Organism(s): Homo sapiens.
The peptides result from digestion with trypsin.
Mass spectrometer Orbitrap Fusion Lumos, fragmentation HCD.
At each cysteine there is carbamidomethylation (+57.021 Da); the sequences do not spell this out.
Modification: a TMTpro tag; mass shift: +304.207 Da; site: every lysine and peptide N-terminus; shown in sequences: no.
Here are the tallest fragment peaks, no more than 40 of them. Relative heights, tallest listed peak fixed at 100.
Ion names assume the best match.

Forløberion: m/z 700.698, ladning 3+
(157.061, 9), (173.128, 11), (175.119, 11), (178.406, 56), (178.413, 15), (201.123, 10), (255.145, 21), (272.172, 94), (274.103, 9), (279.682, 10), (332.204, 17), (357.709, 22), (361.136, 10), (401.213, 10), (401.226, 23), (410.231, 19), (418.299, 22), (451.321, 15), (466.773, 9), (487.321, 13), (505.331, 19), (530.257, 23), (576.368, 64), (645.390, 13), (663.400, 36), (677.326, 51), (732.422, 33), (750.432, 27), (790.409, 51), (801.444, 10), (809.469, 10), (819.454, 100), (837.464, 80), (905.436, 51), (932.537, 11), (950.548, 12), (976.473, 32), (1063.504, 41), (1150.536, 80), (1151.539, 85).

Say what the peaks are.
ion	m/z
SI-CO internal	173.13
y1	175.12
SI internal	201.12
y2-NH3	255.15
y2	272.17
SAD internal	274.10
SSAD internal	361.14
y3	401.21
b1	418.30
b2-H2O	487.32
b2	505.33
y4	530.26
b3	576.37
b4-H2O	645.39
b4	663.40
y5	677.33
b5-H2O	732.42
b5	750.43
y6	790.41
a6	809.47
b6-H2O	819.45
b6	837.46
y7	905.44
b7-H2O	932.54
b7	950.55
y8	976.47
y9	1063.50
y10	1150.54
y10 iso1	1151.54

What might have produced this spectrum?
LSASSSISSADLFEEPR, probability 0.99